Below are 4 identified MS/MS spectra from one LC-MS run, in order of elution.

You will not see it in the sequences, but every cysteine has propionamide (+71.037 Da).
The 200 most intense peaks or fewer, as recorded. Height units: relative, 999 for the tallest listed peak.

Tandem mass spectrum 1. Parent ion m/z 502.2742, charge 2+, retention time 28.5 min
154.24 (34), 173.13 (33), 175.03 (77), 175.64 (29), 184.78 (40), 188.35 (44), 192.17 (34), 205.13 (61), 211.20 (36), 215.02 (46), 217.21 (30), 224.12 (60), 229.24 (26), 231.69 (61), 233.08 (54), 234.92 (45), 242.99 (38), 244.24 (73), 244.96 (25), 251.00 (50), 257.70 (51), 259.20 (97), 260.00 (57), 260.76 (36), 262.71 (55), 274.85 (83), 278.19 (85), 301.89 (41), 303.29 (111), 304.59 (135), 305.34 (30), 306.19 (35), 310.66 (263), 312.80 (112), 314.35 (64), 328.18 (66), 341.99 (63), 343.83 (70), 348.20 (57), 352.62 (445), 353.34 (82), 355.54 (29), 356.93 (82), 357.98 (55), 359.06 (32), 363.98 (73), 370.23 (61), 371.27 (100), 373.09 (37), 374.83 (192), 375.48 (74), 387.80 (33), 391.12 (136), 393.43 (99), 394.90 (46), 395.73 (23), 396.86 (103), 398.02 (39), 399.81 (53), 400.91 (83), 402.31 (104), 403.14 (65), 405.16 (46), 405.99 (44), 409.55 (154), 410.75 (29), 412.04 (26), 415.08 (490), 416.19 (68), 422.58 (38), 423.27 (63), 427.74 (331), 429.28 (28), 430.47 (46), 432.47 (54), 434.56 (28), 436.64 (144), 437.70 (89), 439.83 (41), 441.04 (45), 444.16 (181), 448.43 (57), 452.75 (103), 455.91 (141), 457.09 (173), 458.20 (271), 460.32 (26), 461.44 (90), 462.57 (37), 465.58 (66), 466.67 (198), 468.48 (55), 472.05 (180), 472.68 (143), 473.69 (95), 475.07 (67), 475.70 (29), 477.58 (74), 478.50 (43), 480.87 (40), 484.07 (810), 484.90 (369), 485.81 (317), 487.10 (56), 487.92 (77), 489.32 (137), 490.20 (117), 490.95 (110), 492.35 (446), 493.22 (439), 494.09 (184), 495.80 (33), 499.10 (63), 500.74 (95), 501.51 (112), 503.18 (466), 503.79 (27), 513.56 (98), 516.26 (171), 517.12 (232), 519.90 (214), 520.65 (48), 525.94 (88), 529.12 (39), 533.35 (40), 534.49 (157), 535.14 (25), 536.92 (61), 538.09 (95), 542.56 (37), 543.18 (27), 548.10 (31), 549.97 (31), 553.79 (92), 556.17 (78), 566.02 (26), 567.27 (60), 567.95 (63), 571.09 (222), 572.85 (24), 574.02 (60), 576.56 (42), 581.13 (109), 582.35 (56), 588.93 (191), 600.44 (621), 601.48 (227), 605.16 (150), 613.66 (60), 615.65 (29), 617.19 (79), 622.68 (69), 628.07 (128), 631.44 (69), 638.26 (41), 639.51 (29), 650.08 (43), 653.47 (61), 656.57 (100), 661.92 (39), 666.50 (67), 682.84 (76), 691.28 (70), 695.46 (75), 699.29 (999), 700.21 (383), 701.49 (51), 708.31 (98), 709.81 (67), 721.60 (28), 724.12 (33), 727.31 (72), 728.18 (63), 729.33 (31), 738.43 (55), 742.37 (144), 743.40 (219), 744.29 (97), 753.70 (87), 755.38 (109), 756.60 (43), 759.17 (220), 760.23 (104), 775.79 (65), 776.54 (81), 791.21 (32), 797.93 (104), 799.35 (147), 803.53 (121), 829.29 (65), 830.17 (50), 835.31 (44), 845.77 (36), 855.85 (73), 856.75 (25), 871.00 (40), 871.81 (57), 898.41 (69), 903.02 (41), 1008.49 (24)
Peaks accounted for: 415.08 (y4) | 416.19 (y4 iso1) | 492.35 (p-18^2) | 517.12 (b5) | 571.09 (b6-17) | 600.44 (y6) | 601.48 (y6 iso1) | 699.29 (y7) | 700.21 (y7 iso1) | 759.17 (b8) | 760.23 (b8 iso1)
Assignment: FGVVNAGNPK as its M+1 isotope - near certain
Source protein: NADH-quinone oxidoreductase subunit B family protein (Defa_06460, A0ABQ0E5Z8); Residues the ladder does not order: F1-V3, G7-N8, P9-K10

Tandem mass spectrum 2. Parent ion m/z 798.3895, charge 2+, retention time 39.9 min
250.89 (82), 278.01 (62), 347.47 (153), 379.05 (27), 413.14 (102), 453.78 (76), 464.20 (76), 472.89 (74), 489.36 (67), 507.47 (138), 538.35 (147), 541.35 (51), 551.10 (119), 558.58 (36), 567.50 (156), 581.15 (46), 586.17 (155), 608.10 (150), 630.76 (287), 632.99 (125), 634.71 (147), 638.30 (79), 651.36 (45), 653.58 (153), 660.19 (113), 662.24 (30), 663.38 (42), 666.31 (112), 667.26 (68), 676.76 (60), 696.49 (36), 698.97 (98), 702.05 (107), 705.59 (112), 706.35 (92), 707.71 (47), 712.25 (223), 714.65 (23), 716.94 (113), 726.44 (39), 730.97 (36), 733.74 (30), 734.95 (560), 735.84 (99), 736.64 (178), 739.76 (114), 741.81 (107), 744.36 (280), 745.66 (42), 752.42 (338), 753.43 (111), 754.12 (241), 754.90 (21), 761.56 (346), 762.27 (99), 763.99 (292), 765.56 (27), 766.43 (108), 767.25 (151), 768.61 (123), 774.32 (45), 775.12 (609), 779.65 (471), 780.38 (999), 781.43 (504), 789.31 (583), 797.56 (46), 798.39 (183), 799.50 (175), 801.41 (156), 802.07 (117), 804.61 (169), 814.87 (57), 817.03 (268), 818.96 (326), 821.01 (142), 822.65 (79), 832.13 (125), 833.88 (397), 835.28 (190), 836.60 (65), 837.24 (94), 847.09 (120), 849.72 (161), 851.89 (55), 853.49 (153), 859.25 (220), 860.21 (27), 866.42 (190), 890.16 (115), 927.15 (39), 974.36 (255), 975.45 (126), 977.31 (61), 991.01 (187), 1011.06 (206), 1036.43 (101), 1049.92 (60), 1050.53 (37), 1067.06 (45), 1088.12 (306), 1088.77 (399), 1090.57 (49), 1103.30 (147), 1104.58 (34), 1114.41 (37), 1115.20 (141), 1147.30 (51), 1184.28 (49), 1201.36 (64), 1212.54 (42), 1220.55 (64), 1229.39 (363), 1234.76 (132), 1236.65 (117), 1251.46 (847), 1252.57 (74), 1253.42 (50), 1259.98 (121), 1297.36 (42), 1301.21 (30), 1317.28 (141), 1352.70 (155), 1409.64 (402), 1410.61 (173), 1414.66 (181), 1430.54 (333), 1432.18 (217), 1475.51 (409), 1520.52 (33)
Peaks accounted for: 676.76 (y12^2) | 832.13 (b8-18) | 859.25 (y8) | 860.21 (y8 iso1) | 890.16 (b9-17) | 974.36 (y9) | 975.45 (y9 iso1) | 1088.77 (y10) | 1251.46 (y11) | 1252.57 (y11 iso1) | 1352.70 (y12) | 1409.64 (y13) | 1410.61 (y13 iso1) | 1430.54 (b14-18) | 1520.52 (y14-17)
Assignment: GQGTYNDNGTEVLVK as its M+1 isotope - near certain
Source protein: Cupin domain-containing protein (Defa_25170, A0ABQ0EBG0); Residues the ladder does not order: G1-Q2, N8-K15

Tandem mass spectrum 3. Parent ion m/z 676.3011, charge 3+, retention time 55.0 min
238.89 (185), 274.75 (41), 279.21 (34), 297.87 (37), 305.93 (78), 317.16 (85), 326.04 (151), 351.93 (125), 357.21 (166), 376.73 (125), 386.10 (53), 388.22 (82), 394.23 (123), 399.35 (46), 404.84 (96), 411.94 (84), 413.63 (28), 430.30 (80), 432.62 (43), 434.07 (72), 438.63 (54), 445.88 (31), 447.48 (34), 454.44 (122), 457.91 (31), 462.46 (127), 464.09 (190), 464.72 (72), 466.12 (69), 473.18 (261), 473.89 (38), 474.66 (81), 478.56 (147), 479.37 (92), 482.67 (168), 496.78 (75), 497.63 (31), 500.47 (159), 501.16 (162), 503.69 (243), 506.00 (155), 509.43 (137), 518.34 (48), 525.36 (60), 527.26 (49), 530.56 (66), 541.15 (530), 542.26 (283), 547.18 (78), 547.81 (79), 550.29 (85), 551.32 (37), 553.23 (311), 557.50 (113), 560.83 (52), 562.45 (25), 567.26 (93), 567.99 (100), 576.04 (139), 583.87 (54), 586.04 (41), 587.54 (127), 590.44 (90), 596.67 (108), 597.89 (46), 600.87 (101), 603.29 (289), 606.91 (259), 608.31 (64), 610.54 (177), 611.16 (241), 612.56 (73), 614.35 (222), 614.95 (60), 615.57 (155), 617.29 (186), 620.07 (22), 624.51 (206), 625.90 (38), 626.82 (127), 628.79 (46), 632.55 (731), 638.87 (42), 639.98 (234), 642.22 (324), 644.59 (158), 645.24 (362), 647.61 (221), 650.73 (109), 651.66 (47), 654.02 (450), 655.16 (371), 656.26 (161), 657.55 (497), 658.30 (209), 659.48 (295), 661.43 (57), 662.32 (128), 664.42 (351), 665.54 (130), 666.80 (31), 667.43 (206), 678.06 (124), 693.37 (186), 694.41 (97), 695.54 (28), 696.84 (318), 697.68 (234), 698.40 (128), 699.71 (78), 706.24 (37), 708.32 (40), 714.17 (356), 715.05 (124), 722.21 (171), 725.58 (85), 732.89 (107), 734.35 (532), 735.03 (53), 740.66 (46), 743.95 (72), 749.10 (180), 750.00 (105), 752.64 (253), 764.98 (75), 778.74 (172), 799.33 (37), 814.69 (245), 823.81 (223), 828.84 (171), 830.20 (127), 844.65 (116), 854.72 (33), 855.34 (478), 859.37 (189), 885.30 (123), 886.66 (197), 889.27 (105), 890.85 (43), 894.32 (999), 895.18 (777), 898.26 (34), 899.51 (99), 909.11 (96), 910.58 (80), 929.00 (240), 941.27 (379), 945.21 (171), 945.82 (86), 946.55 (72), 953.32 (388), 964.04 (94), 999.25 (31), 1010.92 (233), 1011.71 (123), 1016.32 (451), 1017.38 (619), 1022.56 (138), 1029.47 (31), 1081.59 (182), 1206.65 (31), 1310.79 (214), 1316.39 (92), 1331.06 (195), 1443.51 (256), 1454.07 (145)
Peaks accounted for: 317.16 (y3) | 454.44 (y4) | 473.18 (b8^2) | 506.00 (y9^2) | 541.15 (y10^2) | 550.29 (y5-17) | 551.32 (y5-17 iso1) | 553.23 (y15^3) | 557.50 (b10^2) | 567.26 (y5) | 614.35 (b11^2) | 698.40 (y6) | 799.33 (y7) | 828.84 (y15^2) | 830.20 (b7) | 855.34 (b15^2) | 890.85 (b16^2) | 894.32 (y16^2) | 945.21 (b8) | 1016.32 (b9) | 1081.59 (y10) | 1310.79 (y12)
Assignment: THMGCDNDAPNTMLHAAR as its M+1 isotope - near certain
Source protein: Carbon monoxide dehydrogenase (cooS, A0ABQ0EAV4); Residues the ladder does not order: T1-H2, G4-D6, A17-R18

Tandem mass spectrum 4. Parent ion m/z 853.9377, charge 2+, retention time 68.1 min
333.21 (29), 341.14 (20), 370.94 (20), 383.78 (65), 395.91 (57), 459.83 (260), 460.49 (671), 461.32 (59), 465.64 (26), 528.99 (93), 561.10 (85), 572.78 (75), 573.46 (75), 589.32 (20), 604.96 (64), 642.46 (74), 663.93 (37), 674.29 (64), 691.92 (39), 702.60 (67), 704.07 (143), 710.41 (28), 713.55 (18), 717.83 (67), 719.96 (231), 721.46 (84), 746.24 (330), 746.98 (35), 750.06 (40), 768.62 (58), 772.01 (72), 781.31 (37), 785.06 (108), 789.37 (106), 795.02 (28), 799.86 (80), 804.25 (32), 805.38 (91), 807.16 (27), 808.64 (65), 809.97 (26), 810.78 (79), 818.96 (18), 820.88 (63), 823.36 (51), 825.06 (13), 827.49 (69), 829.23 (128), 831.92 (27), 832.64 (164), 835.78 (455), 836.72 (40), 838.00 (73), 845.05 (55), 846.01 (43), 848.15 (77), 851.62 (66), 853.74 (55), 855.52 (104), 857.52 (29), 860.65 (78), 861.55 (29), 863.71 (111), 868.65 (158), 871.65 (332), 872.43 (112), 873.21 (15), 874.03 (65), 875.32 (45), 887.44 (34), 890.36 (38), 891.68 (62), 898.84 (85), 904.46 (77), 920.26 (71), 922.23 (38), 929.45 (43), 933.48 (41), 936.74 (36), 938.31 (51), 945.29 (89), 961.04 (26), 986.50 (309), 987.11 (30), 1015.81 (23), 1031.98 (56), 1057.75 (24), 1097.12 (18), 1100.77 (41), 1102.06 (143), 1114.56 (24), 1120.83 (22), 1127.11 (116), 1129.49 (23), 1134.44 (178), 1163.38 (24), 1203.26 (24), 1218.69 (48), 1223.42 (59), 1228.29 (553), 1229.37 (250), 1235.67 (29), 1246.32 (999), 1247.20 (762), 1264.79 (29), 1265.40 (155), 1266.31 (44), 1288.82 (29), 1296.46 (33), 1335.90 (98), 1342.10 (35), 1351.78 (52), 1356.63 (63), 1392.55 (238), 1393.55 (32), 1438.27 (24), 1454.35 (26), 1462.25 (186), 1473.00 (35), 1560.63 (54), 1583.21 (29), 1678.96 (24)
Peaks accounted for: 459.83 (y4) | 674.29 (y6) | 719.96 (b7) | 746.24 (y14^2) | 986.50 (y9) | 1228.29 (b12-18) | 1246.32 (b12) | 1247.20 (b12 iso1) | 1392.55 (y13) | 1393.55 (y13 iso1)
Assignment: LTVGAYDPNTTIPESK as its M+1 isotope - very likely
Source protein: Formate dehydrogenase-N subunit alpha (fdnG, A0ABQ0EAL2); Residues the ladder does not order: L1-T2, G4-D7, P8-T10, T11-I12, P13-K16

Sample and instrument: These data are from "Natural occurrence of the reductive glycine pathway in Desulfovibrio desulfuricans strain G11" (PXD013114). Source organism: Desulfovibrio falkowii. Proteins were proteolysed with trypsin. Instrument: LTQ Orbitrap (fragmentation by CID). The fragment scans are low resolution (about ±0.5 m/z).